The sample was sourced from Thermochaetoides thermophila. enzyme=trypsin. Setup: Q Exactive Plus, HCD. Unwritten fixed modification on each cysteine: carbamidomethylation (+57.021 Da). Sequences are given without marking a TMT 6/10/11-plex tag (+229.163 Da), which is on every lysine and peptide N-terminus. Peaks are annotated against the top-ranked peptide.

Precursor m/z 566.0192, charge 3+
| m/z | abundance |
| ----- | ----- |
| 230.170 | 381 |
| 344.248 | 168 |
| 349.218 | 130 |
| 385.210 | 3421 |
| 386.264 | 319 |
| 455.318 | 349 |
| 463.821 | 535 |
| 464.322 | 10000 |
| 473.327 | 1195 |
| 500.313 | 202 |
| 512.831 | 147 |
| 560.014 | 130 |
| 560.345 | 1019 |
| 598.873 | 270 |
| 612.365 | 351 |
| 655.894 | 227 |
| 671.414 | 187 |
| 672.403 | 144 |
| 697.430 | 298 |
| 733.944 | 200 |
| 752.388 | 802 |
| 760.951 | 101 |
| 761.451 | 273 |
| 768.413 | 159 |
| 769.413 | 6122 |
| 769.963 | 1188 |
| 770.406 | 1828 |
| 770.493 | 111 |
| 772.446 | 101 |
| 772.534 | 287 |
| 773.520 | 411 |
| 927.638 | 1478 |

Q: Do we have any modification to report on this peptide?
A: The answer is no.

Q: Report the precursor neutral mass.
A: 1695.036 Da, calculated as (m/z − 1.00728) × 3.

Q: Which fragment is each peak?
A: 473.327 (y(2) +PK), 927.638 (y(4) +PK), 464.322 (y(4)(2+)), 598.873 (y(7)(2+) +PGD), 655.894 (y(8)(2+) +N), 500.313 (b(2) +RN), 769.413 (b(5) +PGD), 385.210 (b(5)(2+)), 612.365 (b(7)(2+) +PK), 455.318 (y(2)-H2O), 512.831 (y(5)-H2O(2+)), 752.388 (b(5)-NH3), 560.014 (precursor-H2O(3+)), 560.345 (precursor-NH3(3+)), 230.170 (intact tag)

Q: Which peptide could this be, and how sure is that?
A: RNPGDPKPK - high, 99%

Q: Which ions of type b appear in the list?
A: b2, b5 and b7.

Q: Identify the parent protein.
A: Putative membrane bound hemoprotein (CTHT_0041440, G0SA93, Chaetomium thermophilum), residues 79 to 87.

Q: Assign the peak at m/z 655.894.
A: The identity of the m/z 655.894 peak is y(8)(2+): the last 8 residues (NPGDPKPK), charge 2+.